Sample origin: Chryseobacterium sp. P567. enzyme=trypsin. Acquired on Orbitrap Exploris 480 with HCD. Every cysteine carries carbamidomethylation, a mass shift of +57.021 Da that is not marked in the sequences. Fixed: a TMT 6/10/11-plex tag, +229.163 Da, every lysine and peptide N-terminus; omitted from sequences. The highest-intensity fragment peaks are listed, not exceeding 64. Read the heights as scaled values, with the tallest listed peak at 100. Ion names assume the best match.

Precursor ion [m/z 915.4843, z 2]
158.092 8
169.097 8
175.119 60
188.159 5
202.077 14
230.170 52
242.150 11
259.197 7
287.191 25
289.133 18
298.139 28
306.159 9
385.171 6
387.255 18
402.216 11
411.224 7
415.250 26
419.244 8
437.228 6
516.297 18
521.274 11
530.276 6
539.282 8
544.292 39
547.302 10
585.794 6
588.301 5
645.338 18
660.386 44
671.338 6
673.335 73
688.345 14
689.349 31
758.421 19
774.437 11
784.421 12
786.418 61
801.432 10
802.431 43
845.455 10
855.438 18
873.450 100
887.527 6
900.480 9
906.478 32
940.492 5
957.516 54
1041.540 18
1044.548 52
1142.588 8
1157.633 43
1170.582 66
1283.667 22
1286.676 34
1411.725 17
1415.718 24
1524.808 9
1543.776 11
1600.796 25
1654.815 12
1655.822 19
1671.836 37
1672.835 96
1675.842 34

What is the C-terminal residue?
Arginine, R.

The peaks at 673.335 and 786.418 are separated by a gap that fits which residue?
The spacing comes out at 113.083. That corresponds to leucine or isoleucine (L/I), residue mass 113.084.

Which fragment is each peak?
175.12: y1; 306.16: y2; 419.24: y3; 547.30: y4; 660.39: y5; 957.52: y8; 1044.55: y9; 1157.63: y10; 1286.68: y11; 1415.72: y12; 1543.78: y13; 287.19: b1; 415.25: b2; 544.29: b3; 673.34: b4; 786.42: b5; 873.45: b6; 1041.54: b8; 1170.58: b9; 1283.67: b10; 1411.73: b11; 1524.81: b12; 158.09: y1-NH3; 289.13: y2-NH3; 402.22: y3-NH3; 530.28: y4-NH3; 940.49: y8-NH3; 855.44: b6-H2O; 259.20: a1; 387.26: a2; 516.30: a3; 645.34: a4; 758.42: a5; 845.46: a6; 1142.59: a9; 906.48: precursor-H2O^2; 169.10: int(PA); 242.15: int(IQ); 298.14: int(PAE); 385.17: int(SPAE); 411.22: int(PAEI); 539.28: int(PAEIQ); 230.17: whole tag

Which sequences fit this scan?
GQEELSPAEIQLMR
Match confidence: very high, 99%